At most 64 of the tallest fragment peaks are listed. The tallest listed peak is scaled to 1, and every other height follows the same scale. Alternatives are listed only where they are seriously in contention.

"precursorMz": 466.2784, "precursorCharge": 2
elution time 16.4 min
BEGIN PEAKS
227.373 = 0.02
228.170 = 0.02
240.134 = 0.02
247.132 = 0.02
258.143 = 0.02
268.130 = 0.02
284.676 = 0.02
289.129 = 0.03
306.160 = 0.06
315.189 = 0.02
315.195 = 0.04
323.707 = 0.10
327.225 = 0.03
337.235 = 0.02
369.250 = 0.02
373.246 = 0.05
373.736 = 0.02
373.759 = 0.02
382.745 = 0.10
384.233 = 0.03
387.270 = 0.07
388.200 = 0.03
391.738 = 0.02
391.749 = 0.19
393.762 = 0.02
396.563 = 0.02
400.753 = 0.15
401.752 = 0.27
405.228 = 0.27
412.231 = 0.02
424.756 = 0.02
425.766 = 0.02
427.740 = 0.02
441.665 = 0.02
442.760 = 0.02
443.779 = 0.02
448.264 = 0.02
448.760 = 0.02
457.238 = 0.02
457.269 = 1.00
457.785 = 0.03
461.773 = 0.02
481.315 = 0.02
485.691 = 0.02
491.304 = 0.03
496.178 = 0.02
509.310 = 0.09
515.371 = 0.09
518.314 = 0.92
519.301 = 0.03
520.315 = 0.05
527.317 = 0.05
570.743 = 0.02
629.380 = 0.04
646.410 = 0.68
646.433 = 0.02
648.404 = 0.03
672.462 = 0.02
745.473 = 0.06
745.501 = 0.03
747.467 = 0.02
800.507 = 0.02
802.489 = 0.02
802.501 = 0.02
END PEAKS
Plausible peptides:
  EGVKLVRM: highly likely
Modifications: none; Calculated mass: 930.5321 Da; Intensity explained: 77%; Backbone bonds with an ion: 7 of 7; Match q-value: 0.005; Observed mass: 930.542 Da; Order not shown by the fragments: none
Ions assigned:
m/z 228.170: internal-VK
m/z 258.143: a3
m/z 268.130: b3-H2O
m/z 289.129: y2-NH3
m/z 306.160: y2
m/z 315.195: y5-NH3^2
m/z 323.707: y5^2
m/z 373.246: y6^2
m/z 382.745: b7-H2O^2
m/z 388.200: y3-NH3
m/z 391.749: b7^2
m/z 401.752: y7^2
m/z 405.228: y3
m/z 457.269: parent-H2O^2
m/z 509.310: b5-H2O
m/z 518.314: y4
m/z 527.317: b5
m/z 629.380: y5-NH3
m/z 646.410: y5
m/z 745.473: y6
m/z 802.501: y7

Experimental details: Organism: Mus musculus. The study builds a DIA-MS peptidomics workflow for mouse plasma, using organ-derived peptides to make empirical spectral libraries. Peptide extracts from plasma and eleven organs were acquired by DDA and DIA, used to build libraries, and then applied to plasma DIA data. The sample: material: plasma; extract: endogenous peptide extract. Data were acquired on peptides that had not been treated with a protease. Instrument: timsTOF HT.